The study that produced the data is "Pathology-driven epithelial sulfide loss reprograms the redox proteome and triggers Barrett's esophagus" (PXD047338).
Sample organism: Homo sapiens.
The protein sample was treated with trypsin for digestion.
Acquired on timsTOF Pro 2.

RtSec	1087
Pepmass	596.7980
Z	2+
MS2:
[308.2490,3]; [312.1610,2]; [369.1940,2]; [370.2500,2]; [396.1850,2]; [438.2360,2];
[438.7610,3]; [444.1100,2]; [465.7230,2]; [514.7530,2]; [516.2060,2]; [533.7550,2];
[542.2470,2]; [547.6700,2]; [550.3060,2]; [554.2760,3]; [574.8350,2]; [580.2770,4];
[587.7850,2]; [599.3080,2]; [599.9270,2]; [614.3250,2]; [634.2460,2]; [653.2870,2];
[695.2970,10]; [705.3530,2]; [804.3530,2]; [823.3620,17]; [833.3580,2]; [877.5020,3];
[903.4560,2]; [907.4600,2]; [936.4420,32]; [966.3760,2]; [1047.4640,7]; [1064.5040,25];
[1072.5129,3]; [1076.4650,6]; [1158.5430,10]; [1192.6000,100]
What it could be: {"KQLQDEM(diox)LR": 0.90}
Modifications: dioxidation on M7
Elemental formula: C48H85N15O18S
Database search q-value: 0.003
Organism: Homo sapiens
Neutral mass: 1191.581 Da
Order not fixed by the main ion series: E6-R9
Marked peaks:
580.28	y4
695.30	y5 +D
823.36	y6 +Q
936.44	y7 +L
1064.50	y8 +Q
370.25	b3 +KQL
1047.46	y8-NH3
1192.60	parent